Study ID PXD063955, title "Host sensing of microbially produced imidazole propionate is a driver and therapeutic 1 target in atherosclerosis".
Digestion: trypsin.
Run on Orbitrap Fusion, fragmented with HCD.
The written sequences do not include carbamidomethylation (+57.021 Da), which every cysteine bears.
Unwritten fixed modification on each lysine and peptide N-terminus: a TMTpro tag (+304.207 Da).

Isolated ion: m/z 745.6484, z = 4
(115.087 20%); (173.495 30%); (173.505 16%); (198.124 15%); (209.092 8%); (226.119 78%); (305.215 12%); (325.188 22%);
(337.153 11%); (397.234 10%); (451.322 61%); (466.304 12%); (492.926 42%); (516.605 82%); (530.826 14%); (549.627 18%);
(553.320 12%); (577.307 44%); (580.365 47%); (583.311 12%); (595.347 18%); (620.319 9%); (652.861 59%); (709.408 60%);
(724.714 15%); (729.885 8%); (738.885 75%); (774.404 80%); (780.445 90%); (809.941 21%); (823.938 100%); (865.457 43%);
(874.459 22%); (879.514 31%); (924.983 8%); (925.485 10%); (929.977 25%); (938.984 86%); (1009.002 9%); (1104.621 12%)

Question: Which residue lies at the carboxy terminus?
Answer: It is lysine (K).

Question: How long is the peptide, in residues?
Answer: 19 residues in total.

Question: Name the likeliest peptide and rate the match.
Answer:
* KGHEENGDAVTEPQVAEEK (90%)

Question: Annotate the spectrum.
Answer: {"451.32": "y1", "580.37": "y2", "709.41": "y3", "780.45": "y4", "879.51": "y5", "1104.62": "y7", "466.30": "b3^2", "530.83": "b4^2", "595.35": "b5^2", "397.23": "b5^3", "729.89": "b8-17^2", "865.46": "b11-17^2", "929.98": "b12-17^2", "325.19": "internal PQV", "305.22": "cleaved tag"}

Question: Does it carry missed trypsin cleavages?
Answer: Missed cleavages: 1; C-terminal to K1.